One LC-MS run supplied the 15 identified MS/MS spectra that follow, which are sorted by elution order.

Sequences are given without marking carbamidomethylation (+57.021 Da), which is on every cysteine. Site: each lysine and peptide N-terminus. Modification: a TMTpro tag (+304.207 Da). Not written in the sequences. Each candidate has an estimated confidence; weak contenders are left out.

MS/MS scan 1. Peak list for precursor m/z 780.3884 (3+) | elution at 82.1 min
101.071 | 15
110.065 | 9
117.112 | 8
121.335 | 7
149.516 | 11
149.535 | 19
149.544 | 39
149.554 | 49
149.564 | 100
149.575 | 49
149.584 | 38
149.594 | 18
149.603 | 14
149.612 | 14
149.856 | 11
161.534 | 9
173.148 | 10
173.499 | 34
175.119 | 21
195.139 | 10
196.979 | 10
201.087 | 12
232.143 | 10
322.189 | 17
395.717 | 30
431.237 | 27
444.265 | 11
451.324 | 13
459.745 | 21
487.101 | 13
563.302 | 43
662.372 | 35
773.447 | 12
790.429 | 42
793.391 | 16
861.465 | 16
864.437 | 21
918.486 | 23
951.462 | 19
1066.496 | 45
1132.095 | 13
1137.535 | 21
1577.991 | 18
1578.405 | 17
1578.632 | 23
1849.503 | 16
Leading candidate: EEVQAGVDAANSAAQQYQR [99%]
Explained peaks: b2 at 563.30 | b4 at 790.43 | b3 at 662.37 | b6 at 918.49 | y1 at 175.12 | y7 at 864.44 | y8 at 951.46 | y6 at 793.39 | b5 at 861.47 | imm(Q) at 101.07

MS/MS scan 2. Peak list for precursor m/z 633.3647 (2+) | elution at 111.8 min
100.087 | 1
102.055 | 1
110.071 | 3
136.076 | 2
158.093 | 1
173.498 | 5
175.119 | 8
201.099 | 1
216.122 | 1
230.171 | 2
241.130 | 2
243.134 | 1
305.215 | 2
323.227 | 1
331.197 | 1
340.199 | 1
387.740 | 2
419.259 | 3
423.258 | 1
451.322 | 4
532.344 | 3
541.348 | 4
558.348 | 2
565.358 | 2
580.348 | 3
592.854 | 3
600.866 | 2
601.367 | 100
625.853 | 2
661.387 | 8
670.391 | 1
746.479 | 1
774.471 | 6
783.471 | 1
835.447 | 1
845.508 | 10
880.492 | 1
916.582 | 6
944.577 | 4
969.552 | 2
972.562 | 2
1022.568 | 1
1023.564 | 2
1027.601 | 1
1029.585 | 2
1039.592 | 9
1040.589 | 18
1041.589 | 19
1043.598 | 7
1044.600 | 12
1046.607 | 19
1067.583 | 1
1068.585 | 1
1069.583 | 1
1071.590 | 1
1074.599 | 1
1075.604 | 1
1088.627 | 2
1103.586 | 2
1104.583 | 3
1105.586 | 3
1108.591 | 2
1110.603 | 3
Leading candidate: NIELAVM[Oxidation]R [90%]
Explained peaks: parent-CH4SO^2+ at 601.37 | b5 at 845.51 | b3 at 661.39 | y1 at 175.12 | b4 at 774.47 | a6 at 916.58 | y5-CH4SO at 541.35 | b6 at 944.58 | b1 at 419.26 | b2 at 532.34 | tag ion at 305.22 | y1-NH3 at 158.09 | y6-CH4SO at 670.39 | y7-CH4SO at 783.47 | a4 at 746.48 | imm(E) at 102.06

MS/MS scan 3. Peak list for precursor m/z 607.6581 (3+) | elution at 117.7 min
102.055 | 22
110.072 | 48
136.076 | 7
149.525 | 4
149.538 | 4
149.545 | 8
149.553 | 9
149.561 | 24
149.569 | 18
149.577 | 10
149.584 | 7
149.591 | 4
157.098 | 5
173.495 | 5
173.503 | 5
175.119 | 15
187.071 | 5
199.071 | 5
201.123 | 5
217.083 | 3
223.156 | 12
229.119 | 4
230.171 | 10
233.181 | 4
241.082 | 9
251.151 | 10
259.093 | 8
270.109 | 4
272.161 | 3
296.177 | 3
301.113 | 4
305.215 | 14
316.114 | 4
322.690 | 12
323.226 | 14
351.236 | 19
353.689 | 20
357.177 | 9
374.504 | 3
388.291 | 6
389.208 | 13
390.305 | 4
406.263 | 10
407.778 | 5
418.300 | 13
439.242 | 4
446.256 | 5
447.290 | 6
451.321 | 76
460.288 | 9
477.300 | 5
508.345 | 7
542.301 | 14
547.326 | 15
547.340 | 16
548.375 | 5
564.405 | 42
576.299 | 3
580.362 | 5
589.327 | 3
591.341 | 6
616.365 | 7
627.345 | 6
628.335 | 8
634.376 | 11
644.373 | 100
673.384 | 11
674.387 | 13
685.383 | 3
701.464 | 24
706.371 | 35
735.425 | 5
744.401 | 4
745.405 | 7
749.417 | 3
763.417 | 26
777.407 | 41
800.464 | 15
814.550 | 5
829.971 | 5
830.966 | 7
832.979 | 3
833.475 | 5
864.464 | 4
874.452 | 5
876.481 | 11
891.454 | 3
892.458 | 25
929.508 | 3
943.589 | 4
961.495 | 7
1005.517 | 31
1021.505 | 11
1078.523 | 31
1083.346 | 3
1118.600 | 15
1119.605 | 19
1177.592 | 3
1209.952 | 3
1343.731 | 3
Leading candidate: LESEEEGVPSTAIR [99%]
Explained peaks: y6 at 644.37 | b7 at 1078.52 | b4 at 763.42 | b5 at 892.46 | imm(E) at 102.06 | b2 at 547.34 | y1 at 175.12 | y5 at 547.33 | y8 at 800.46 | tag ion at 305.22 | b1 at 418.30 | y6^2+ at 322.69 | b3 at 634.38 | b6 at 1021.51 | y4 at 460.29 | internal-PSTA at 357.18 | b4-H2O at 745.41 | b3-H2O at 616.37 | y6-NH3 at 627.35 | a4 at 735.43 | b5-H2O at 874.45 | internal-EEG at 316.11 | a5 at 864.46 | a1 at 390.31 | y9 at 929.51 | b8 at 1177.59

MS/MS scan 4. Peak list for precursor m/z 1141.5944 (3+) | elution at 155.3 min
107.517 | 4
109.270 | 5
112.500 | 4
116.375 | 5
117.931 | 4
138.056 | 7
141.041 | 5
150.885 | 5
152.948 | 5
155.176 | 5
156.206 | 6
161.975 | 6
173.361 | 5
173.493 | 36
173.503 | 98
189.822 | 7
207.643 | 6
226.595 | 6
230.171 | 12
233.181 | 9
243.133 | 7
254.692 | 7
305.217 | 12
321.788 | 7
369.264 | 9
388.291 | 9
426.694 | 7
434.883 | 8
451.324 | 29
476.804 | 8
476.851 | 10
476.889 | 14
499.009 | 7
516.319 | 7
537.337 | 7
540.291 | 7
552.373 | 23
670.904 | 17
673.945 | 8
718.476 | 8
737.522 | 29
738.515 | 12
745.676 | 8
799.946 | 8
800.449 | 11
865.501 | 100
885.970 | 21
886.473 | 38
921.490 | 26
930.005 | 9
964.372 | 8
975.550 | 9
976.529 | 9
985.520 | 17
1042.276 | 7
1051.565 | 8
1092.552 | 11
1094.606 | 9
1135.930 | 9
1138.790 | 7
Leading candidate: KPFMLDEEGDAQTEETQPSETK [90%]
Explained peaks: y5 at 865.50 | b10^2+ 13C at 886.47 | b1 at 737.52 | y1 at 451.32 | b11^2+ at 921.49 | y2 at 552.37 | b10^2+ at 885.97 | b12^2+ at 985.52 | b6^2+ at 670.90 | tag ion at 305.22 | b8^2+ 13C at 800.45 | y6-H2O at 975.55 | y6-NH3 at 976.53 | b1^2+ at 369.26 | y7 at 1094.61 | b8^2+ at 799.95

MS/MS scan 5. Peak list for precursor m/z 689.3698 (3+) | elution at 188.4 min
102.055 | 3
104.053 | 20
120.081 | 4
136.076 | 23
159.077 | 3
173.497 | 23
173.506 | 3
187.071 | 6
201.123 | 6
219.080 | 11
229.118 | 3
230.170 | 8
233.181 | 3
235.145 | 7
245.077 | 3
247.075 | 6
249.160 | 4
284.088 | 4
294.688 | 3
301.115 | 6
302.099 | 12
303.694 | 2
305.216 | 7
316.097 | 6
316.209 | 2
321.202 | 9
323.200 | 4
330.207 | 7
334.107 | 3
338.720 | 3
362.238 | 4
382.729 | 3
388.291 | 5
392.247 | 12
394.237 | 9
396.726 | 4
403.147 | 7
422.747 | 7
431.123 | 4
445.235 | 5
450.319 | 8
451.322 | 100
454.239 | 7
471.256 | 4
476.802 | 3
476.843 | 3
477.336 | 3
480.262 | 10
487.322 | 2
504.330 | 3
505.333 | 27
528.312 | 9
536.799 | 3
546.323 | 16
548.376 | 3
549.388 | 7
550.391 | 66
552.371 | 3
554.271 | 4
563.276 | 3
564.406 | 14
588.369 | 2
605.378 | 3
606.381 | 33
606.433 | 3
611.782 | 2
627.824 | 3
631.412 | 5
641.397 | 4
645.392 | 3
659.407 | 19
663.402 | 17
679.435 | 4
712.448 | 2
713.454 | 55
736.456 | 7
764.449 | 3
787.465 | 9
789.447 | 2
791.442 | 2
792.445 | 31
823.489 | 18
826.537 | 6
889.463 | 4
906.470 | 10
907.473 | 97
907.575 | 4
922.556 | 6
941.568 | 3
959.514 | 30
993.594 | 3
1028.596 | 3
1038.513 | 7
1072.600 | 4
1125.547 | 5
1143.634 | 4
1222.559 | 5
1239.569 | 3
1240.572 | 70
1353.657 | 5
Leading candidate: SITGEDMSDIYVK [99%]
Explained peaks: y1 at 451.32 | b6 at 907.47 | b9 at 1240.57 | y2 at 550.39 | y3 at 713.45 | b3 at 606.38 | b5 at 792.45 | b2 at 505.33 | imm(Y) at 136.08 | imm(M) at 104.05 | b4 at 663.40 | b1 at 392.25 | internal-GED at 302.10 | internal-MS at 219.08 | b7 at 1038.51 | internal-TGED at 403.15 | tag ion at 305.22 | internal-GE at 187.07 | internal-DMS-H2O at 316.10 | y4 at 826.54 | internal-DM at 247.08 | internal-DI-CO at 201.12 | b10 at 1353.66 | b9-H2O at 1222.56 | b8 at 1125.55 | b6-H2O at 889.46 | internal-GED-H2O at 284.09 | imm(E) at 102.06 | internal-ED at 245.08 | y5 at 941.57 | a5 at 764.45 | internal-DMS at 334.11 | y6 at 1028.60 | internal-TG at 159.08 | internal-DI at 229.12 | b4-H2O at 645.39 | a2 at 477.34 | b2-H2O at 487.32 | b3-H2O at 588.37

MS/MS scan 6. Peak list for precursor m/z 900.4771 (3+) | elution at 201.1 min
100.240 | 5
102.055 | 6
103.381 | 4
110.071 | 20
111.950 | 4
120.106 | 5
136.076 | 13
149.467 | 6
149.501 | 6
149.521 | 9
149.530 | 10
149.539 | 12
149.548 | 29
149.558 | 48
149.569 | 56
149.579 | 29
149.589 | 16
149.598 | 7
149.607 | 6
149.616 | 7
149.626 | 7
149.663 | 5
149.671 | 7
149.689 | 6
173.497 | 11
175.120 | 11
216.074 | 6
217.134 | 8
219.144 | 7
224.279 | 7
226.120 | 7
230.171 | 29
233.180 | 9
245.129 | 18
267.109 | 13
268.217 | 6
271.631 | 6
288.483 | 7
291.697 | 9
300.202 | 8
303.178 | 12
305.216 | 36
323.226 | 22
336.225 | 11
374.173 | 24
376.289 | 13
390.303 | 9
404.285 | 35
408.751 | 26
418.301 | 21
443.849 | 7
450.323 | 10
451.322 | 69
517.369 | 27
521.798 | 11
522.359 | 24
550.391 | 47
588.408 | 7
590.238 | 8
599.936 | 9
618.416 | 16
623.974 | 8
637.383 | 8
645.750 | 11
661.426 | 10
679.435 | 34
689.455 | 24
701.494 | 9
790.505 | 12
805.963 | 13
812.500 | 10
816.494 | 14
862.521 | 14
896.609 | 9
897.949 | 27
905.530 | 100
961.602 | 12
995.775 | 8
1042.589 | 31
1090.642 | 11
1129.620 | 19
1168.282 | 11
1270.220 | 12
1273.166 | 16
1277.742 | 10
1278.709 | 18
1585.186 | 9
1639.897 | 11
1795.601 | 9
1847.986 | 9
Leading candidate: VLTATDPFEYESPEHEVK [99%]
Explained peaks: b6 at 905.53 | y1 at 451.32 | y2 at 550.39 | tag ion at 305.22 | b1 at 404.29 | y3 at 679.44 | y6 at 1042.59 | b2 at 517.37 | y12^2+ at 897.95 | y4^2+ at 408.75 | internal-PFE at 374.17 | b4 at 689.46 | imm(H) at 110.07 | y7 at 1129.62 | internal-PF at 245.13 | b3 at 618.42 | y4 at 816.49 | a1 at 376.29 | imm(Y) at 136.08 | internal-EH at 267.11 | b5 at 790.51 | y6^2+ at 521.80 | y3-H2O at 661.43 | internal-PF-CO at 217.13 | imm(E) at 102.06

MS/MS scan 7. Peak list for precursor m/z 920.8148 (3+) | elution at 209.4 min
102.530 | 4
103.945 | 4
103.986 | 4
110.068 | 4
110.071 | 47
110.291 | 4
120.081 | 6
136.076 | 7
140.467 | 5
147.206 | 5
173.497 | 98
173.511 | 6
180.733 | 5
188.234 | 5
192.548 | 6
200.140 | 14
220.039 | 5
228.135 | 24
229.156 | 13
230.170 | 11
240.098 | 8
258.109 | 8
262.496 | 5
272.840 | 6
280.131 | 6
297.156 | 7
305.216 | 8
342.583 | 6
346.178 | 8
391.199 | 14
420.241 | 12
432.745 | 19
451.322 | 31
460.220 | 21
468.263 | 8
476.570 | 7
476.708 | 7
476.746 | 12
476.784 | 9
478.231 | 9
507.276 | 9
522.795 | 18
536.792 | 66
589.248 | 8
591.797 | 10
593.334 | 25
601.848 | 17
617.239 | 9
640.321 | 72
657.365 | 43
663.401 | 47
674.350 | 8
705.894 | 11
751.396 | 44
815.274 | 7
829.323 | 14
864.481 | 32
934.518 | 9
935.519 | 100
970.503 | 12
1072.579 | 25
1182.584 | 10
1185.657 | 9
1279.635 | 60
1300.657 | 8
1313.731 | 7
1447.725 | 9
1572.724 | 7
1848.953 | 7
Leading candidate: DSPFIAHIQPAPPDCFPDK [99%]
Explained peaks: b6 at 935.52 | y8^2+ at 640.32 | b7^2+ at 536.79 | y8 at 1279.64 | y3 at 663.40 | imm(H) at 110.07 | b4 at 751.40 | b9^2+ at 657.37 | b5 at 864.48 | y1 at 451.32 | b8^2+ at 593.33 | b7 at 1072.58 | y5-H2O^2+ at 476.75 | b1 at 420.24 | y5 at 970.50 | b10^2+ at 705.89 | y7 at 1182.58 | y7^2+ at 591.80 | b8 at 1185.66 | b2 at 507.28 | y10 at 1447.73 | internal-PPDCF at 617.24 | internal-PAPPD at 478.23 | tag ion at 305.22 | internal-QPA at 297.16 | b9 at 1313.73 | imm(F) at 120.08

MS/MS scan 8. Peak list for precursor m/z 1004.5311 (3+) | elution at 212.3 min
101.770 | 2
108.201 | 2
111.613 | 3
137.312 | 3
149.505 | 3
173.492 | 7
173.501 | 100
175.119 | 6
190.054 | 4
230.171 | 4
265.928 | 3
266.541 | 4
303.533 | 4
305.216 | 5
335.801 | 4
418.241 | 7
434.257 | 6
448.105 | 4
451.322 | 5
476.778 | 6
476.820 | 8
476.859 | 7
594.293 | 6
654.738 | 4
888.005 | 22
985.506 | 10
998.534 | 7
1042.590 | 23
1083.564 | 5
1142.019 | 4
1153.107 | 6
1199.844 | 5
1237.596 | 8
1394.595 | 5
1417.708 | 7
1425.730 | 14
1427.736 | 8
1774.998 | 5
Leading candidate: ECLGMNLDGNKEPVSLVESGVR [90%]
Explained peaks: y10 at 1042.59 | y14^2+ at 888.01 | b12^2+ at 985.51 | b8 at 1237.60 | parent-H2O^3+ at 998.53 | y4 at 418.24 | y1 at 175.12 | b1 at 434.26 | b2 at 594.29 | y19^2+ at 1153.11 | tag ion at 305.22 | y14 at 1775.00 | b14^2+ at 1083.56

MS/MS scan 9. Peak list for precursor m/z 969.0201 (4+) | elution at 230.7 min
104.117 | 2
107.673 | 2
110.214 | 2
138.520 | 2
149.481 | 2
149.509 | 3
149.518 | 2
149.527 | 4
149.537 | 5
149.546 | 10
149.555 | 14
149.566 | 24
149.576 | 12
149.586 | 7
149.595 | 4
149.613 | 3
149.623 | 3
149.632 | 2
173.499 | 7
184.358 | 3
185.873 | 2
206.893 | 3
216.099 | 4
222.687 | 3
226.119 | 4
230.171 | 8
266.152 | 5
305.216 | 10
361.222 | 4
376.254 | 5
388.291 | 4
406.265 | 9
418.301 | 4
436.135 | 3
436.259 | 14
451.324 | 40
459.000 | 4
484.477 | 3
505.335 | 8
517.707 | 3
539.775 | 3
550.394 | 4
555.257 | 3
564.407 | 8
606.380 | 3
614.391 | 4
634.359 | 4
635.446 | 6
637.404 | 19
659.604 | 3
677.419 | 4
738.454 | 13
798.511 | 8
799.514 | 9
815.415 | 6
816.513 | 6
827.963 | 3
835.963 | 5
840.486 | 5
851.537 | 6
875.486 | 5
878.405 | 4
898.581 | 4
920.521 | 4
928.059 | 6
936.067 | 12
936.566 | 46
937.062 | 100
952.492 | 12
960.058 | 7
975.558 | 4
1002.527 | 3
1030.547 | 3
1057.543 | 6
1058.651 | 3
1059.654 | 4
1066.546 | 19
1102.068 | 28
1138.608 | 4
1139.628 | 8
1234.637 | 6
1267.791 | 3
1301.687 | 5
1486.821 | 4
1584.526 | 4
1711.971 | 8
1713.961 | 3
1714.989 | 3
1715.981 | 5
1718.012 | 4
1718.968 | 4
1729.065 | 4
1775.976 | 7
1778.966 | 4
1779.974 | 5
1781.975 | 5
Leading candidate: MPTFESEETKDVEAPPAPQNSQLTWK [90%]
Explained peaks: y1 at 451.32 | b14^2+ at 1102.07 | b13^2+ at 1066.55 | y2 at 637.40 | b1 at 436.26 | y3 at 738.45 | b11^2+ at 952.49 | tag ion at 305.22 | y4 at 851.54 | b17^2+ at 1234.64 | b13-H2O^2+ at 1057.54 | internal-APP at 266.15 | y12^2+ at 835.96 | b3 at 634.36 | internal-PQNSQ at 555.26
Likely interfering peptide: TVTAM[Oxidation]DVVYALK (2+, m/z 968.06): b2 at 505.34 | y2 at 564.41 | b3 at 606.38 | y3 at 635.45 | b4 at 677.42 | y4 at 798.51

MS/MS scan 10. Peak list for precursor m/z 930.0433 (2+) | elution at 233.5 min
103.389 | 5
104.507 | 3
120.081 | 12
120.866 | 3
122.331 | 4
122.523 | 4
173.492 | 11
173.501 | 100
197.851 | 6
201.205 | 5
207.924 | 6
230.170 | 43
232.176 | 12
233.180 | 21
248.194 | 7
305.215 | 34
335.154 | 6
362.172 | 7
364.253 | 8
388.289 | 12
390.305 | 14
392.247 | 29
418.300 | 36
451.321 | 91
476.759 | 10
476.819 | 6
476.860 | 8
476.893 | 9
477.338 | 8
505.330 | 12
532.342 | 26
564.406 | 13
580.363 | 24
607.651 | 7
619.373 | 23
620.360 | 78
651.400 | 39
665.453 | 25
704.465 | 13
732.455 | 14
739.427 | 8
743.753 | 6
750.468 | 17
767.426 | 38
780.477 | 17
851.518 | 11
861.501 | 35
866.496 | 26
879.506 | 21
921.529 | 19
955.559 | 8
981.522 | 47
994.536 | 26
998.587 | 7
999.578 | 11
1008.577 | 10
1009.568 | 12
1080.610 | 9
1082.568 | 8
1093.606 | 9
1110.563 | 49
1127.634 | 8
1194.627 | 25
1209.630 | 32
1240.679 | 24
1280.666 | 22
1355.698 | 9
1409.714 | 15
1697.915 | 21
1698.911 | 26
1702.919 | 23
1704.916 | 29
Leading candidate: LNSIEFADTIK [99%]
Explained peaks: y1 at 451.32 | b1 at 418.30 | b5 at 861.50 | tag ion at 305.22 | b2 at 532.34 | b8 at 1194.63 | y3 at 665.45 | b3 at 619.37 | parent-NH3^2+ at 921.53 | y4 at 780.48 | b4 at 732.46 | a1 at 390.31 | y2 at 564.41 | a4 at 704.47 | imm(F) at 120.08 | y5 at 851.52 | b6 at 1008.58 | y7 at 1127.63 | y6 at 998.59

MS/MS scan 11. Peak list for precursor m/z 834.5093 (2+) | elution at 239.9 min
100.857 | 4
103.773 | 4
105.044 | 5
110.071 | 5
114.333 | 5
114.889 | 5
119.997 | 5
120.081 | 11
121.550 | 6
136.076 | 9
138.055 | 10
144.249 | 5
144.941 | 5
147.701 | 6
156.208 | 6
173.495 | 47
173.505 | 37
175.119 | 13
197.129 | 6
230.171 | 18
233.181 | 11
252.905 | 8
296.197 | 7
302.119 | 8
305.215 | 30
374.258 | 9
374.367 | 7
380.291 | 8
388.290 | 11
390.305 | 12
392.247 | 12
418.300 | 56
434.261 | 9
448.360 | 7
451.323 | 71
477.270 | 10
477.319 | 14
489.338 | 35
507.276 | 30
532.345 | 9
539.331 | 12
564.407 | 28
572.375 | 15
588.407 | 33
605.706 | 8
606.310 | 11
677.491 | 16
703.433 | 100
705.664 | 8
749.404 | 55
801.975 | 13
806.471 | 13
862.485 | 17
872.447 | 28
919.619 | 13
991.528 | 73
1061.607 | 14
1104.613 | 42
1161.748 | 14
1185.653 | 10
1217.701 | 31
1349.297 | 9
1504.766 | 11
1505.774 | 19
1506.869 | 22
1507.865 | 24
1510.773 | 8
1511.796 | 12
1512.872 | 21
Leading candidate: SDLEIELLK [99%]
Explained peaks: b6 at 991.53 | y1 at 451.32 | b4 at 749.40 | b7 at 1104.61 | b8 at 1217.70 | b2 at 507.28 | tag ion at 305.22 | y2 at 564.41 | b5 at 862.49 | y3 at 677.49 | y7-H2O^2+ at 572.38 | y7 at 1161.75 | y5 at 919.62 | b1 at 392.25

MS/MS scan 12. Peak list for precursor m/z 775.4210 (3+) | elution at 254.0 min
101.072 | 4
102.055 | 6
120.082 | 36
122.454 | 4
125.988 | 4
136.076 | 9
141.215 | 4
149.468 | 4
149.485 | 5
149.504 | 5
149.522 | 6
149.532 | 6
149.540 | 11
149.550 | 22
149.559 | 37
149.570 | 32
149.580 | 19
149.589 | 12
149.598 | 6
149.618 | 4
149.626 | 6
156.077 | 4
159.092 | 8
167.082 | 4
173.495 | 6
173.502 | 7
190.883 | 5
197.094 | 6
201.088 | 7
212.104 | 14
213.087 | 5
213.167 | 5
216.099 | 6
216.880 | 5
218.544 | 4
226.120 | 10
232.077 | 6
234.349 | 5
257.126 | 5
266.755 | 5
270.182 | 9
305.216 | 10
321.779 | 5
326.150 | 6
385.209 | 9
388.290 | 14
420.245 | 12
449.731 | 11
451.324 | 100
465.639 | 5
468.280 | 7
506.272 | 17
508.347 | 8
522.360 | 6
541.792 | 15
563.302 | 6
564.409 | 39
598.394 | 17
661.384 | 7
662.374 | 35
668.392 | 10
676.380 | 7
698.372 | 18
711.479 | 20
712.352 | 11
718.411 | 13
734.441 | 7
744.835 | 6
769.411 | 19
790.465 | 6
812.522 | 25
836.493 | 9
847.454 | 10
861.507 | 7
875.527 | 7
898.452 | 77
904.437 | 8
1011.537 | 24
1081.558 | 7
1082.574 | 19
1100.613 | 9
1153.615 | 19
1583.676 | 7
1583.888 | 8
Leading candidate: YTEAEIAAACQTFLK [99%]
Explained peaks: y1 at 451.32 | b5 at 898.45 | y2 at 564.41 | imm(F) at 120.08 | y4 at 812.52 | b6 at 1011.54 | y3 at 711.48 | b4 at 769.41 | b7 at 1082.57 | b8 at 1153.62 | b3 at 698.37 | tag ion at 305.22 | y6 at 1100.61 | internal-AEIA at 385.21 | imm(Y) at 136.08 | b1 at 468.28 | internal-EA at 201.09 | internal-AC at 232.08 | imm(E) at 102.06 | imm(Q) at 101.07

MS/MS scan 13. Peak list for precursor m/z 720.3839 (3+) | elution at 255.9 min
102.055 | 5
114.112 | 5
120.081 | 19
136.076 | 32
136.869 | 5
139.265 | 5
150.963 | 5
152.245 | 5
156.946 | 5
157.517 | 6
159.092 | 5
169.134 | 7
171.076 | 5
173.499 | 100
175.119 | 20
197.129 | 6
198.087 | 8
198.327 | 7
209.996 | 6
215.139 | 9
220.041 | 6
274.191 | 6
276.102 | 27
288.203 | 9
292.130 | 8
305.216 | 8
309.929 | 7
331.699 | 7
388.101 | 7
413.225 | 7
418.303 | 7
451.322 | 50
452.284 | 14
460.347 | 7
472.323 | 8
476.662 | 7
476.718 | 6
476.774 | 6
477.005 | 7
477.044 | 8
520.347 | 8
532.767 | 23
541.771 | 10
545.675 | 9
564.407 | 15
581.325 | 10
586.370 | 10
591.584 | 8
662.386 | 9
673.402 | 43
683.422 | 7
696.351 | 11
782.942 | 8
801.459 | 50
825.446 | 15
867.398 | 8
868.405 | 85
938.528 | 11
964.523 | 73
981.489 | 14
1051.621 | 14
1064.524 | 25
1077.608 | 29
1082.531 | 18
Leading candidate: FEDGDLTLYQSNAILR [99%]
Explained peaks: b5 at 868.41 | y8 at 964.52 | y7 at 801.46 | y6 at 673.40 | imm(Y) at 136.08 | y9 at 1077.61 | b7-H2O at 1064.52 | y1 at 175.12 | imm(F) at 120.08 | b7 at 1082.53 | b1 at 452.28 | b6 at 981.49 | b3 at 696.35 | y5 at 586.37 | b2 at 581.33 | y2 at 288.20 | internal-LT at 215.14 | tag ion at 305.22 | internal-YQ at 292.13 | y4 at 472.32 | internal-LT-H2O at 197.13 | imm(E) at 102.06

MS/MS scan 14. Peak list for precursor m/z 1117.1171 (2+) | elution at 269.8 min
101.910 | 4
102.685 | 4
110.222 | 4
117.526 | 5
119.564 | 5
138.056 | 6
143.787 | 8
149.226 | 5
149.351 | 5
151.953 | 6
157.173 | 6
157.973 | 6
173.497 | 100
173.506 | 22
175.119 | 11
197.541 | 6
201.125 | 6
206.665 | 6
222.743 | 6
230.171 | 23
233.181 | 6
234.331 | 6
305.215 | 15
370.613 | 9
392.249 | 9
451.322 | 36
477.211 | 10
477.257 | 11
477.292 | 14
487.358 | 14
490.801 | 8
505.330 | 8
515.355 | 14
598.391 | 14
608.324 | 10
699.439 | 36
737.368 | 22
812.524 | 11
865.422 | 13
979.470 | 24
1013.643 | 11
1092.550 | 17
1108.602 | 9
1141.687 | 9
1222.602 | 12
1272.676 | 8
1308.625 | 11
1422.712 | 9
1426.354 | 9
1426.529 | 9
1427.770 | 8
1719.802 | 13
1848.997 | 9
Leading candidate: SSEEQNLESLITFK [99%]
Explained peaks: y1 at 451.32 | y3 at 699.44 | b6 at 979.47 | b4 at 737.37 | b7 at 1092.55 | tag ion at 305.22 | y2 at 598.39 | b5 at 865.42 | y4 at 812.52 | b9 at 1308.63 | b3 at 608.32 | b1 at 392.25 | y7 at 1141.69 | parent-NH3^2+ at 1108.60

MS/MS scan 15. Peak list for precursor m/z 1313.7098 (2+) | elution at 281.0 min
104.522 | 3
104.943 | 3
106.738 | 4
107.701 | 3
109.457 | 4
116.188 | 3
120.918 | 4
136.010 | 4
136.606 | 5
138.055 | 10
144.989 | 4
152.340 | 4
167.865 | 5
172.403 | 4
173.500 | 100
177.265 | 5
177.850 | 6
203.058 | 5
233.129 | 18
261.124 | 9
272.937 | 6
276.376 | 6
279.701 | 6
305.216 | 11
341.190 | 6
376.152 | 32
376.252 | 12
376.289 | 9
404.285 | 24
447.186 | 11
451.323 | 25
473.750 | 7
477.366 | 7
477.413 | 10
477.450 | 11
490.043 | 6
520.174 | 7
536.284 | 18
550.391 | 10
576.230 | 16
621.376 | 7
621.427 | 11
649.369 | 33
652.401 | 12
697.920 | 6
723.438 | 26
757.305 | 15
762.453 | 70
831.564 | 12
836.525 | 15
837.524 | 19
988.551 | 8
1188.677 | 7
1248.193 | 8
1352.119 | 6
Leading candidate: VTFALPDDEAEDTSPLAVK [90%]
Explained peaks: b4 at 723.44 | y1 at 451.32 | b1 at 404.29 | b5 at 836.53 | b3 at 652.40 | y5 at 831.56 | y3 at 621.43 | tag ion at 305.22 | y2 at 550.39 | a1 at 376.29

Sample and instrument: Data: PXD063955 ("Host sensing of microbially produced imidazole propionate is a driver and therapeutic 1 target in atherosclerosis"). Biological source: Mus musculus. Peptides were produced with trypsin as the protease. MS2 spectra: HCD, acquired on Orbitrap Fusion.